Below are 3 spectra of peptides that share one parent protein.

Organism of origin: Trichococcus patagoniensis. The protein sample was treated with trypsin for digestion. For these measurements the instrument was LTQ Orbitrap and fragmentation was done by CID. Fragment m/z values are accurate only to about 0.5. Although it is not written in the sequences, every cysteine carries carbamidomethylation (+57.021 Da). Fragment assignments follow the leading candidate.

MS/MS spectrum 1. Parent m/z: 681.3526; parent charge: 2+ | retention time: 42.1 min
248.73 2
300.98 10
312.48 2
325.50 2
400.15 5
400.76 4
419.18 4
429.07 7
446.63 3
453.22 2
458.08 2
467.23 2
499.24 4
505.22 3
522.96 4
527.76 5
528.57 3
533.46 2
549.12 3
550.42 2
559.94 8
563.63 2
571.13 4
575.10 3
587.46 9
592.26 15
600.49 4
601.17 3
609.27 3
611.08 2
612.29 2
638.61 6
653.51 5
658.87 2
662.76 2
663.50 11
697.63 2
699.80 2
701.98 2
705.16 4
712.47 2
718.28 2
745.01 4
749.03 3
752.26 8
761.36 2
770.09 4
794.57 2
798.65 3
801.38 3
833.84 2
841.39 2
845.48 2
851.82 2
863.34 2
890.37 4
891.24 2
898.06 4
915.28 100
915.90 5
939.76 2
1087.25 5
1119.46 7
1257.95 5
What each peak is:
  505.22 y4
  592.26 y5
  705.16 y6
  915.28 y8
  1119.46 y10
  559.94 y10++
  1087.25 b10
  575.10 y5-NH3
  429.07 b4-H2O
  752.26 b7-H2O
  419.18 a4
Candidate: ELGFPLLSDDQK
Confidence in the match: near certain
Alternative assignments: none

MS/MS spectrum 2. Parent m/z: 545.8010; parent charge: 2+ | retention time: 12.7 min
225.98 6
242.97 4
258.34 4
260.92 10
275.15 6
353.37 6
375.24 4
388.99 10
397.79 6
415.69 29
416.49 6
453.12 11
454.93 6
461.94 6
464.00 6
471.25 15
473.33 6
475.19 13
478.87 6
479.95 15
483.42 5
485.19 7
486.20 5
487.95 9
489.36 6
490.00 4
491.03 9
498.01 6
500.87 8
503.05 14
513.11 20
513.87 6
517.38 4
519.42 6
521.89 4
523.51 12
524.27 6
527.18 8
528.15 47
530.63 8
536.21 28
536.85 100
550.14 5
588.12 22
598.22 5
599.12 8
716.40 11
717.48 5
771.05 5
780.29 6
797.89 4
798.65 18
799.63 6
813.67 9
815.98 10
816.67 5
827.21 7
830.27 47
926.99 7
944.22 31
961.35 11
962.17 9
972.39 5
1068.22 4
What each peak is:
  275.15 y2
  475.19 y4
  588.12 y5
  716.40 y6
  830.27 y7
  415.69 y7++
  479.95 y8++
  260.92 b2
  503.05 b4
  944.22 b8
  471.25 y8-H2O++
  242.97 b2-H2O
  598.22 b5-H2O
  599.12 b5-NH3
  536.85 parent-H2O++
  717.48 y6 iso1
Candidate: MENKLTVQK
Confidence in the match: near certain
Alternative assignments: none

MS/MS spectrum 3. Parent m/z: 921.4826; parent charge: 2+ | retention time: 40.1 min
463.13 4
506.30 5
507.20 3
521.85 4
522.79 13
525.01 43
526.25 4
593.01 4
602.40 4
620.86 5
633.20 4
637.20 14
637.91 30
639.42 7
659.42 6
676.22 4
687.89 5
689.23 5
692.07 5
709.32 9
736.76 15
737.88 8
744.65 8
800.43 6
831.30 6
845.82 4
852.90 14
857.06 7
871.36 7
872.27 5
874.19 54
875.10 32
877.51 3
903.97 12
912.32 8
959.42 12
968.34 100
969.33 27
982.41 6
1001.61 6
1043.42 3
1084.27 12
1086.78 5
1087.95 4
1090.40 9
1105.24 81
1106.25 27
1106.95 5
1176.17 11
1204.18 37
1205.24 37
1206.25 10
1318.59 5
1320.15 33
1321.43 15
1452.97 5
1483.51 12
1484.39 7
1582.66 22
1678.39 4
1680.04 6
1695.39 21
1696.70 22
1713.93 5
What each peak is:
  637.20 y5
  871.36 y7
  968.34 y8
  1105.24 y9
  1204.18 y10
  659.42 y11++
  687.89 y12++
  744.65 y13++
  525.01 b5
  637.91 b6
  874.19 b8
  1205.24 b11
  1320.15 b12
  1483.51 b13
  1582.66 b14
  1695.39 b15
  620.86 b6-NH3
  709.32 a7
  912.32 parent-H2O++
  872.27 y7 iso1
  875.10 b8 iso1
  969.33 y8 iso1
  1106.25 y9 iso1
  1206.25 b11 iso1
  1484.39 b13 iso1
Candidate: [-17.0265]-QIENGLVHPAYDYVLK
Confidence in the match: near certain
Alternative assignments: none

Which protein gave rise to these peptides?
Glycine--tRNA ligase alpha subunit (glyQ, A0A2T5IKB3).

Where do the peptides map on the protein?
MENKLTVQK (1-9), QIENGLVHPAYDYVLK (227-242), ELGFPLLSDDQK (285-296).

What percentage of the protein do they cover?
Coverage 12% (37/303 residues).